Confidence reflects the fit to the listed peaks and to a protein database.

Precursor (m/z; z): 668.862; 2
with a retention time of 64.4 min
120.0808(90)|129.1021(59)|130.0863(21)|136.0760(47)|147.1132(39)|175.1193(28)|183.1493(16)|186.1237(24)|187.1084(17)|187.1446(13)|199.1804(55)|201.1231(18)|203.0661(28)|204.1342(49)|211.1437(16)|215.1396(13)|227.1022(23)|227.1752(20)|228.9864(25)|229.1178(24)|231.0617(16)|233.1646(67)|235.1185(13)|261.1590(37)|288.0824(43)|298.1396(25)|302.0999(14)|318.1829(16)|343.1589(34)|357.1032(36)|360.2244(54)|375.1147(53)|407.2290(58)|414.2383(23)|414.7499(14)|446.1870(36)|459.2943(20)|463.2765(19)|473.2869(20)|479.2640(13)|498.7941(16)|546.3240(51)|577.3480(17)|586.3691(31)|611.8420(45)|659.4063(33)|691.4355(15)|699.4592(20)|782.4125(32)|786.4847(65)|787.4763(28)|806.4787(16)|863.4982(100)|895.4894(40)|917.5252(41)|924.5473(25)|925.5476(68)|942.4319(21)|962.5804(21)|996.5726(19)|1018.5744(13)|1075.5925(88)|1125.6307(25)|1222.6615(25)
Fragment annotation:
147.1132  y1
407.2290  y3
782.4125  y6
895.4894  y7
229.1178  b2
343.1589  b3
129.1021  y1-H2O
130.0863  y1-NH3
201.1231  a2
120.0808  immonium F
136.0760  immonium Y
Top hit: LDNVILFDPYK
Assignment confidence: firm, 99%
Modified residues: none
Formula: C64H97N13O18
Matched intensity: 22%
Order taken from the database: L1-D2, L6-D8, P9-Y10

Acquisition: Sample details: organism: Metallosphaera javensis and Candidatus Micrarchaeota ARM-1; material: whole cells; treatment: co-culture with symbiont ARM-1. Digestion: trypsin. How were the spectra acquired? On Orbitrap Exploris 480, using HCD.